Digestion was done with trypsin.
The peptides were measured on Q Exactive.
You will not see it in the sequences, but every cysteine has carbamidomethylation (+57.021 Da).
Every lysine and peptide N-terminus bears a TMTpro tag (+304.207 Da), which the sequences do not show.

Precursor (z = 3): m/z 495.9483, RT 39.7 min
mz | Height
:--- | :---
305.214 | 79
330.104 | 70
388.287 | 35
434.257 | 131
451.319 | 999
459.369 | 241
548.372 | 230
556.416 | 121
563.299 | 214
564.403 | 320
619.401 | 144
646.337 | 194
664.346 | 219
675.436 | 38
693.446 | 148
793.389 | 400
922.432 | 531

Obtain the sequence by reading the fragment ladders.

Precursor record: m/z 495.9483 | charge 3+ | neutral mass 1484.823 Da.

y series | from C-terminus | start H2O + H+ (19.018):
y1 451.319: +432.301 = K(+304.21)
y2 564.403: +113.084 = L/I
y3 693.446: +129.043 = E
End of the y ladder to MH+: 792.38 = a stretch of undetermined residues

Start at 1.007 (a proton) and follow the b series from the N-terminus:
b1 434.257: +433.250 = E with the terminal +304.21
b2 563.299: +129.042 = E
b3 664.346: +101.047 = T
b4 793.389: +129.043 = E
b5 922.432: +129.043 = E
From the final b ion to the full peptide (MH+, water subtracted): 545.39 = maybe K(+304.21) + L/I; order not shown

Match = EETEELK, mass (calc.) = 1484.822 Da. The masses do not tell L from I, so that choice is not read from the ladders.

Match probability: 99%
Fragment matches: y_1 (451.319), b_5 (922.432), b_4 (793.389), y_2 (564.403), b_3 (664.346), b_2 (563.299), b_3-H2O (646.337), y_3 (693.446), b_1 (434.257), whole tag (305.214), y_3-H2O (675.436)